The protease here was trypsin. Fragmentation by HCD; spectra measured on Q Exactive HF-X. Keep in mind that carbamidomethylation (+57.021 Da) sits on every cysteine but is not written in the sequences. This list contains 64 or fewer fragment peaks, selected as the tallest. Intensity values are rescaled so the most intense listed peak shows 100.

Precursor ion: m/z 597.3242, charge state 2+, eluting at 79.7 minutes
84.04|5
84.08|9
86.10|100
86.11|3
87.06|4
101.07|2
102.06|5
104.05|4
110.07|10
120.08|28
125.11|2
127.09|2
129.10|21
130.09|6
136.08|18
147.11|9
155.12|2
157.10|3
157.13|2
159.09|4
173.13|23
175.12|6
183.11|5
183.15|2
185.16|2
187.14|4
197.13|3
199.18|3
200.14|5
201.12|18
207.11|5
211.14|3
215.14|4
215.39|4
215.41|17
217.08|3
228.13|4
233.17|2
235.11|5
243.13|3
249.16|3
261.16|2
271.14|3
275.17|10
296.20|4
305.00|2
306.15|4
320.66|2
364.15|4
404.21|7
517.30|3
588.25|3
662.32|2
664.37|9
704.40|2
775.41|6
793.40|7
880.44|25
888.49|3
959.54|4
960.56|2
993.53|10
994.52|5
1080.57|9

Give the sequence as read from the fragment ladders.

With m/z 597.3242 and charge 2+, the precursor has a neutral mass of 1192.634 Da.

Start at 19.018 (water plus a proton) and follow the y series from the C-terminus:
y1 147.11: +128.09 = K
y? 275.17: +128.06 = possibly Q, or A + G (order not shown)
y? 404.21: +129.04 = E
y? 517.30: +113.09 = L/I
y? 664.37: +147.07 = F
y? 793.40: +129.03 = E
y? 880.44: +87.04 = S
y? 993.53: +113.09 = L/I
y? 1080.57: +87.04 = S
Final y -> MH+: 113.07 = L/I

These singly charged ions give only part of the sequence: LSLSEFLE<128.06>K. I and L are not distinguished.

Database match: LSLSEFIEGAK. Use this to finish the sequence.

128.06: GA, 128.059 by calculation
Total: 1192.634 Da calculated, 1192.634 Da from the precursor.

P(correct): 0.99
Assigned peaks:
147.11	y1
275.17	y3
404.21	y4
517.30	y5
664.37	y6
793.40	y7
880.44	y8
993.53	y9
1080.57	y10
201.12	b2
129.10	y1-H2O
130.09	y1-NH3
200.14	y2-H2O
775.41	y7-H2O
183.11	b2-H2O
296.20	b3-H2O
173.13	a2
215.14	int(IE-CO)
217.08	int(SE)
233.17	int(FI-CO)
243.13	int(IE)
261.16	int(FI)
364.15	int(SEF)
84.04	imm. E-H2O
84.08	imm. K-NH3
86.10	imm. L/I
102.06	imm. E
120.08	imm. F